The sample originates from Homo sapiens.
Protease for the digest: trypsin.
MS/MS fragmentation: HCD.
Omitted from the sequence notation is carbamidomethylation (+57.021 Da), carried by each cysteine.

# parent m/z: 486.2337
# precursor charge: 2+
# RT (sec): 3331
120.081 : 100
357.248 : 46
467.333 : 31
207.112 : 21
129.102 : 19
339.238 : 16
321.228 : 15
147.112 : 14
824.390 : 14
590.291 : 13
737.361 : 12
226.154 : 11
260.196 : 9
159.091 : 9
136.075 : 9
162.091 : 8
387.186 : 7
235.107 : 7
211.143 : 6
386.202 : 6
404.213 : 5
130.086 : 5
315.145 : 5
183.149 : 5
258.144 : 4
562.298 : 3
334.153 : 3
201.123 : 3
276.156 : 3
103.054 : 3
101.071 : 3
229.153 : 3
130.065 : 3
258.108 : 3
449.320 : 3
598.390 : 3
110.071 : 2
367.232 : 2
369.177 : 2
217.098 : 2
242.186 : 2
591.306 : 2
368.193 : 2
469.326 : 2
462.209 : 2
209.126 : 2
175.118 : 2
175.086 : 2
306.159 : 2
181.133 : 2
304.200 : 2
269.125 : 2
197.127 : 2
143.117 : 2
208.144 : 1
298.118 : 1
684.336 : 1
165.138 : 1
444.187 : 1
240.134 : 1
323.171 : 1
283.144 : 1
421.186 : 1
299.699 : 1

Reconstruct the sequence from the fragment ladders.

Neutral precursor mass: 970.453 Da, from m/z 486.2337 at charge 2+.

Reading the y ions from the C-terminus, with water plus a proton (19.018) as the start:
y1 147.112: +128.094 = K
y2 276.156: +129.044 = E
y3 404.213: +128.057 = Q
y4 590.291: +186.078 = W
y5 737.361: +147.070 = F
y6 824.390: +87.029 = S
Gap from the last y ion to MH+: 147.07 = F

Match = FSFWQEK, mass (calc.) = 970.455 Da.

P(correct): 99%
Peak annotations: 120.081 [imm F]; 207.112 [a2]; 129.102 [y1-H2O]; 147.112 [y1]; 824.390 [y6]; 590.291 [y4]; 737.361 [y5]; 159.091 [imm W]; 387.186 [y3-NH3]; 235.107 [b2]; 386.202 [y3-H2O]; 404.213 [y3]; 130.086 [y1-NH3]; 315.145 [WQ internal]; 258.144 [y2-H2O]; 334.153 [FW internal]; 276.156 [y2]; 101.071 [imm Q]; 258.108 [QE internal]; 217.098 [b2-H2O]; 462.209 [FWQ internal]; 306.159 [FW-CO internal]; 444.187 [WQE internal]; 421.186 [SFW internal]